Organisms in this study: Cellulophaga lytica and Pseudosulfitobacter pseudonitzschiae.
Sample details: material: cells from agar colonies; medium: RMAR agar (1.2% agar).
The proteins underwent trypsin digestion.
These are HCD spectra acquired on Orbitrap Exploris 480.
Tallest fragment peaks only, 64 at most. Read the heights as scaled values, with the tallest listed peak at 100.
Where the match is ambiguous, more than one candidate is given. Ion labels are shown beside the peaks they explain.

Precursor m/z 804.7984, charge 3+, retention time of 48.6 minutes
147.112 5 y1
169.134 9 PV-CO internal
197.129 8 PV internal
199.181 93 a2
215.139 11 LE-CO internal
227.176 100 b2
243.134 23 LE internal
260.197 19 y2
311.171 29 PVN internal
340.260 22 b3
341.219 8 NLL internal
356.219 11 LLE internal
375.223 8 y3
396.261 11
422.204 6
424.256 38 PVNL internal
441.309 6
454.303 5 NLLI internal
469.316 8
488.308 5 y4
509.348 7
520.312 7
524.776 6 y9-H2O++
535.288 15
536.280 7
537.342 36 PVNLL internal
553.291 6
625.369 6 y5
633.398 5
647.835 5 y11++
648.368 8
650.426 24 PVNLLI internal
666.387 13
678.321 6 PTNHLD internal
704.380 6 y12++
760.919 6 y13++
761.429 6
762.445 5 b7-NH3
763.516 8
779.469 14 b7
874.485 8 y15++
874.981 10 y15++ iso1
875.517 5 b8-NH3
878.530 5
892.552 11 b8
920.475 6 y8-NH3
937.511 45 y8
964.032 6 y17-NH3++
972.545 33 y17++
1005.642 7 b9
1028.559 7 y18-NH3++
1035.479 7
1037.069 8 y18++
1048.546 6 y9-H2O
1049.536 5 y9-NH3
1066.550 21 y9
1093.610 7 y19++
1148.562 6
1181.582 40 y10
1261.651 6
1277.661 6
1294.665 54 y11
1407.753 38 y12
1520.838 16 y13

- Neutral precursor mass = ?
  2411.373 Da. Working: subtract the proton mass 1.00728 from the m/z, then multiply by 3.

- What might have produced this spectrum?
  LLLEPVNLLILDEPTNHLDLK (99%)

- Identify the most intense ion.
  The ion b2 gives the peak at m/z 227.176; it corresponds to the first 2 residues (LL), charge 1+.

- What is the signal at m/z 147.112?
  That peak, m/z 147.112, is y1: the last residue (K), charge 1+.

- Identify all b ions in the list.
  b2, b3, b7, b8 and b9.

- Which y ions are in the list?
  y1, y2, y3, y4, y5, y8, y9, y10, y11, y12, y13, y15, y17, y18 and y19.